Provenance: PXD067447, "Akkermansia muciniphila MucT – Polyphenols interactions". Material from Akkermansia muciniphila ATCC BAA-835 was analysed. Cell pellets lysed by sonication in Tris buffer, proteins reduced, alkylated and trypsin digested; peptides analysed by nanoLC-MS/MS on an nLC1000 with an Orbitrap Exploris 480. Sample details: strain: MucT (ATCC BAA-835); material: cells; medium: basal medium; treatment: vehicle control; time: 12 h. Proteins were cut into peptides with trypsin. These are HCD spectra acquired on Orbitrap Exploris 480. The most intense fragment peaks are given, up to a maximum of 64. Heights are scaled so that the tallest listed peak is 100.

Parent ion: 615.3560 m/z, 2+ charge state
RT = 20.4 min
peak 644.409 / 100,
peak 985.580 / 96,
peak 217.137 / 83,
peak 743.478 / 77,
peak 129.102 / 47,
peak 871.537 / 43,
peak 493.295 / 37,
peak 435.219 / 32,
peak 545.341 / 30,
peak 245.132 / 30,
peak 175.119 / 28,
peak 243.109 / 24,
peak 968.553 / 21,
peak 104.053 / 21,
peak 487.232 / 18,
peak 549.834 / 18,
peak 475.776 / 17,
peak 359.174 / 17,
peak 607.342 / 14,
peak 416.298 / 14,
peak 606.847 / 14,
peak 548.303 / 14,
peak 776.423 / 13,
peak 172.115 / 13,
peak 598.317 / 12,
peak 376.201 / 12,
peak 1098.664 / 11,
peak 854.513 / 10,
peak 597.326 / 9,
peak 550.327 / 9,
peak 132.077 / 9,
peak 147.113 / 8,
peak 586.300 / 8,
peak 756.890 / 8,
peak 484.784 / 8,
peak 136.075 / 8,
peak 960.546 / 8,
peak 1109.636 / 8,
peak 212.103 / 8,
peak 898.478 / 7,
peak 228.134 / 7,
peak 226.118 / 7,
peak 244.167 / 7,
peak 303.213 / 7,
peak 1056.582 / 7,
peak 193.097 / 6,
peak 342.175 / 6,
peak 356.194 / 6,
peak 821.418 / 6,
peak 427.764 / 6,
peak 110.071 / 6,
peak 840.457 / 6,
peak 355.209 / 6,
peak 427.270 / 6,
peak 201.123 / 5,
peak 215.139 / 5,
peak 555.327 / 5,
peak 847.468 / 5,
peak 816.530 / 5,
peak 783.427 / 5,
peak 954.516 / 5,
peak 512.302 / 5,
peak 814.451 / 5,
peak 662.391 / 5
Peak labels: y1+ at 175.119, y2+ at 303.213, y3+ at 416.298, y4+ at 545.341, y5+ at 644.409, y6+ at 743.478, y7+ at 871.537, y8+ at 985.580, y8++ at 493.295, y9+ at 1098.664, y9++ at 549.834, b2+ at 245.132, b3+ at 359.174, b4+ at 487.232, b5+ at 586.300, y7-NH3+ at 854.513, y7-H2O++ at 427.270, y8-NH3+ at 968.553, y8-NH3++ at 484.784, a2+ at 217.137, parent-NH3++ at 606.847, int LN at 228.134, int NQ at 243.109, int NQV at 342.175, int LNQ at 356.194, imm. M at 104.053
Top candidate: MLNQVVELKR
Estimated confidence: secure
Precursor error: +1.0 ppm; Intensity explained: 67%; Bond coverage: 9 of 9; Protein: FeS assembly SUF system protein SufT (Amuc_1600, B2ULN3); Position in protein: 1-10; Species: Akkermansia muciniphila; Observed mass: 1228.697 Da